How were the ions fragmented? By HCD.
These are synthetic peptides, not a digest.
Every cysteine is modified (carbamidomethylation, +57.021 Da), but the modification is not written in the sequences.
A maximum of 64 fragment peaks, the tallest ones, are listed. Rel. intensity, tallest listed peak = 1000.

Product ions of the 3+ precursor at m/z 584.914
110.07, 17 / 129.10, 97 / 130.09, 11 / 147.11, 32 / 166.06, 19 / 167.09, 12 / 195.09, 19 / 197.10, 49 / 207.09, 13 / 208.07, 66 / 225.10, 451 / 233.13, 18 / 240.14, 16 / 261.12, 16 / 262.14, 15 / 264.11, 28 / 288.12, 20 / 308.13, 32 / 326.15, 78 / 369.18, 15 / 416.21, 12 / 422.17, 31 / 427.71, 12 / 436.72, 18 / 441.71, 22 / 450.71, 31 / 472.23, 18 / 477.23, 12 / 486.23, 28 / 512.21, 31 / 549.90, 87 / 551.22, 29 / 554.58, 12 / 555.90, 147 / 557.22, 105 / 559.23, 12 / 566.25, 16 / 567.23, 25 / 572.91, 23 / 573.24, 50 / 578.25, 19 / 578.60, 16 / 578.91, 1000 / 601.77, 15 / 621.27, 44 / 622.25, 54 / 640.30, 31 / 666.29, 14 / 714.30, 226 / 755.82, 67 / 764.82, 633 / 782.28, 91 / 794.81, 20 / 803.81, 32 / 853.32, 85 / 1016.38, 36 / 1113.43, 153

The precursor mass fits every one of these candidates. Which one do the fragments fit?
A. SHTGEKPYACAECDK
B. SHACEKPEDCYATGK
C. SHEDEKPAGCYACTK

(A)
b and y ion matches: 24 for A, 4 for B and 4 for C.

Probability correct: 0.99
Assignments: 578.91: parent-H2O+++, 764.82: y13++, 225.10: b2, 714.30: y12++, 1113.43: y9, 555.90: y14+++, 557.22: y9++, 129.10: y1-H2O, 782.28: y6, 853.32: y7, 326.15: b3, 755.82: y13-H2O++, 622.25: y5, 197.10: a2, 621.27: y10++, 1016.38: y8, 147.11: y1, 803.81: b14++, 308.13: b3-H2O, 640.30: b6, 450.71: b8++, 422.17: y3, 512.21: b5, 551.22: y4, 486.23: b9++, 441.71: b8-H2O++, 794.81: b14-H2O++, 288.12: internal-TGE, 233.13: internal-PY-CO, 110.07: imm. H, 261.12: internal-PY, 566.25: b10++, 262.14: y2, 369.18: b7++, 601.77: b11++, 666.29: b12++, 207.09: b2-H2O, 416.21: internal-TGEK, 477.23: b9-H2O++, 130.09: y1-NH3